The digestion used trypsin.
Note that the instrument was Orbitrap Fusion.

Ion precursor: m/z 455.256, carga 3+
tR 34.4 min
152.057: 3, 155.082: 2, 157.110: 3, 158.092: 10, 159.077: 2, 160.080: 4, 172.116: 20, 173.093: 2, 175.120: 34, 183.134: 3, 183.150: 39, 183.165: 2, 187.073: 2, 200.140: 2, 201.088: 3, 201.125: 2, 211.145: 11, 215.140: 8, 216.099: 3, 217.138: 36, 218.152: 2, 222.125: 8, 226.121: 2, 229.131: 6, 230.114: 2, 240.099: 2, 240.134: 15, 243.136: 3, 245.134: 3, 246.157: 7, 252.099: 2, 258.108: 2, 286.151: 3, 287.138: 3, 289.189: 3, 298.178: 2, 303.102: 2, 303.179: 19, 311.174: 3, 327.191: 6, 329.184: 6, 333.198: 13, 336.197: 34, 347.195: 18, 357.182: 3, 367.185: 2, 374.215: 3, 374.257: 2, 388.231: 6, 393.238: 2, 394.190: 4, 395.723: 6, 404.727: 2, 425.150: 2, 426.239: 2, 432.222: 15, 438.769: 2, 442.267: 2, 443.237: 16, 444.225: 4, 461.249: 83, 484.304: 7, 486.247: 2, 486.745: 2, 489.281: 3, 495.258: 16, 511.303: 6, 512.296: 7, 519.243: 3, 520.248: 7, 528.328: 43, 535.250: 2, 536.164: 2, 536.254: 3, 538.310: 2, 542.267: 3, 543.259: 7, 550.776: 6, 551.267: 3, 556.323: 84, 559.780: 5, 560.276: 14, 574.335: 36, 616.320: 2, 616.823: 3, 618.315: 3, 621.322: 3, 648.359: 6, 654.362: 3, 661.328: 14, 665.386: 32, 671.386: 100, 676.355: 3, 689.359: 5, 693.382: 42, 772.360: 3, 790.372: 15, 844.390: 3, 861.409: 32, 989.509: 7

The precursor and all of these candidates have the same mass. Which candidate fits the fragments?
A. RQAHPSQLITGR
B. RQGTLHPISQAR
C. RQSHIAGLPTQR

It is B, RQGTLHPISQAR. Looking at matched b and y ions, we get 1 for A, 14 for B and 6 for C.

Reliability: high, 99%
Assignments:
m/z 175.120: y1
m/z 246.157: y2
m/z 374.215: y3
m/z 461.249: y4
m/z 574.335: y5
m/z 671.386: y6
m/z 336.197: y6 2+
m/z 404.727: y7 2+
m/z 443.237: b4
m/z 222.125: b4 2+
m/z 556.323: b5
m/z 693.382: b6
m/z 347.195: b6 2+
m/z 395.723: b7 2+
m/z 157.110: y1-H2O
m/z 158.092: y1-NH3
m/z 229.131: y2-NH3
m/z 444.225: y4-NH3
m/z 654.362: y6-NH3
m/z 327.191: y6-H2O 2+
m/z 538.310: b5-H2O
m/z 676.355: b6-NH3
m/z 528.328: a5
m/z 665.386: a6
m/z 159.077: int. GT
m/z 183.150: int. PI-CO
m/z 201.125: int. IS
m/z 211.145: int. PI
m/z 215.140: int. TL
m/z 216.099: int. SQ
m/z 287.138: int. QGT
m/z 298.178: int. PIS
m/z 311.174: int. ISQ-H2O
m/z 329.184: int. ISQ
m/z 426.239: int. PISQ
Probably mixed in: MLEKAETQEQR, 3+, precursor 454.89. Ions: b2 245.134, y2 303.179, y3 432.222, y5 661.328, y6 790.372, y7 861.409, y8 989.509